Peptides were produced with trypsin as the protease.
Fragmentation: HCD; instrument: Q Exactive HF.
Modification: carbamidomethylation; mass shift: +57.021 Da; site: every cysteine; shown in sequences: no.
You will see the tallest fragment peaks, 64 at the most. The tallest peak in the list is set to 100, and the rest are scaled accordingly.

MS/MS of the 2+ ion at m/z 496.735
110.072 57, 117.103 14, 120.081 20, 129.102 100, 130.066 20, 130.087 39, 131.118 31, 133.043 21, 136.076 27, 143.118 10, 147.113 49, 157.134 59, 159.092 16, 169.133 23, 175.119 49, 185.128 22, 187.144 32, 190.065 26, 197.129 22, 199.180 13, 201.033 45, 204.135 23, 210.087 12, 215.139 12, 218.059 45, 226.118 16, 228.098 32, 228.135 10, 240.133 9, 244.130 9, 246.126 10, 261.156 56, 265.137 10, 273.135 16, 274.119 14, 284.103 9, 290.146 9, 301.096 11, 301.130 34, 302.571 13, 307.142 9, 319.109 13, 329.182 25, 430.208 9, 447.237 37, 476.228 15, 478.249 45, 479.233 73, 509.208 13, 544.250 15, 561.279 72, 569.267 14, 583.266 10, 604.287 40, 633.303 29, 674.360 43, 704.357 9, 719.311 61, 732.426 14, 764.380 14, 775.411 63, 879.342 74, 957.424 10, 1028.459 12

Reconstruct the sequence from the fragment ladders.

The 2+ precursor at m/z 496.735 corresponds to a neutral mass of 991.455 Da.

y series, read from the C-terminus, starting from water plus a proton (19.018):
y1 147.113: +128.095 = K
y2 261.156: +114.043 = N
y3 447.237: +186.081 = W
y4 561.279: +114.042 = N
y5 674.360: +113.081 = L/I
y6 775.411: +101.051 = T
Subtract the last y ion from the whole peptide (MH+): 217.05 = possibly C(+57.02) + G (order not shown)

Take a proton (1.007) as the start and read the b series from the N-terminus:
b2 218.059: +217.052 = possibly C(+57.02) + G (order not shown)
b3 319.109: +101.050 = T

Result: [217.052]TLNWNK, incomplete where a mass is shown. Leu and Ile weigh the same, so both are written L.

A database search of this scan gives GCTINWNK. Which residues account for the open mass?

GC[Carbamidomethyl] weighs 217.052, for the gap of 217.052.
Whole peptide: calculated 991.455 Da, measured 991.455.

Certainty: firm
Marked peaks:
129.102 → y1-H2O
130.087 → y1-NH3
133.043 → Imm-C(cam)
147.113 → y1
159.092 → Imm-W
190.065 → a2
218.059 → b2
244.130 → y2-NH3
261.156 → y2
301.096 → b3-H2O
319.109 → b3
329.182 → int. TIN
430.208 → y3-NH3
447.237 → y3
544.250 → y4-NH3
561.279 → y4
674.360 → y5
775.411 → y6